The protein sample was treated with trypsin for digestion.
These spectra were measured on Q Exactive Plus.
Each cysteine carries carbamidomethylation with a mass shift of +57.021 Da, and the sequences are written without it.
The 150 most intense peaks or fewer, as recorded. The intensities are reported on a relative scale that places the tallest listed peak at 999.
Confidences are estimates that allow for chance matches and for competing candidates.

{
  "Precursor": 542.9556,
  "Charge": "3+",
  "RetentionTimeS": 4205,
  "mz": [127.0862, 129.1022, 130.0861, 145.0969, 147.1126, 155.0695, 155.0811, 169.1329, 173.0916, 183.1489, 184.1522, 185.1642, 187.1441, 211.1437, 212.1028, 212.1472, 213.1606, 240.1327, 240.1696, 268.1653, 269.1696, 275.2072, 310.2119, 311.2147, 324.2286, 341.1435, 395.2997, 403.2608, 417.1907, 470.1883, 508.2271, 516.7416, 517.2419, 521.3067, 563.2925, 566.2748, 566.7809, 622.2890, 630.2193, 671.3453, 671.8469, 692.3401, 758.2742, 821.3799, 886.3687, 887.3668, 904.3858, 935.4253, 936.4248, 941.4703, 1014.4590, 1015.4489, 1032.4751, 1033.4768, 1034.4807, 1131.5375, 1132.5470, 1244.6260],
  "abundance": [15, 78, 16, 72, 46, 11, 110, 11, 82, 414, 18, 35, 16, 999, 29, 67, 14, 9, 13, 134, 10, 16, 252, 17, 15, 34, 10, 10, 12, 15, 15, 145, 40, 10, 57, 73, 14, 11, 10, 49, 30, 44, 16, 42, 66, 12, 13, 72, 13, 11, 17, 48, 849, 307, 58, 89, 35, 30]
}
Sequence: ATIPLVPNEECQKK [0.99]
Share of listed intensity explained: 96%
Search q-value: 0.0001
Observed mass: 1625.845 Da
Order taken from the database: A1-T2
Peaks accounted for: 211.1437 [internal-IP], 1032.4751 [y(8)], 183.1489 [internal-IP-CO], 1033.4768 [y(8)+i], 310.2119 [internal-PLV], 516.7416 [y(8)^2], 268.1653 [b(3)-H2O], 155.0811 [b(2)-H2O], 1131.5375 [y(9)], 173.0916 [b(2)], 129.1022 [y(1)-H2O], 566.2748 [y(9)^2], 935.4253 [y(7)], 145.0969 [a(2)], 212.1472 [internal-IP+i], 1034.4807 [y(8)+2i], 563.2925 [y(4)], 671.3453 [y(11)^2], 1015.4489 [y(8)-NH3], 147.1126 [y(1)], 692.3401 [y(5)], 821.3799 [y(6)], 517.2419 [y(8)^2+i], 185.1642 [internal-LV-CO], 1132.5470 [y(9)+i], 341.1435 [internal-PNE], 1244.6260 [y(10)], 671.8469 [y(11)^2+i], 212.1028 [internal-PN], 184.1522 [internal-IP-CO+i], 311.2147 [internal-PLV+i], 1014.4590 [y(8)-H2O], 275.2072 [y(2)], 758.2742 [internal-PNEECQ], 130.0861 [y(1)-NH3], 324.2286 [internal-IPL], 470.1883 [internal-PNEE], 508.2271 [y(8)-NH3^2], 566.7809 [y(9)^2+i], 213.1606 [internal-LV], 936.4248 [y(7)+i], 417.1907 [internal-CQK], 630.2193 [internal-PNEEC], 269.1696 [b(3)-H2O+i], 403.2608 [y(3)], 521.3067 [internal-PLVPN]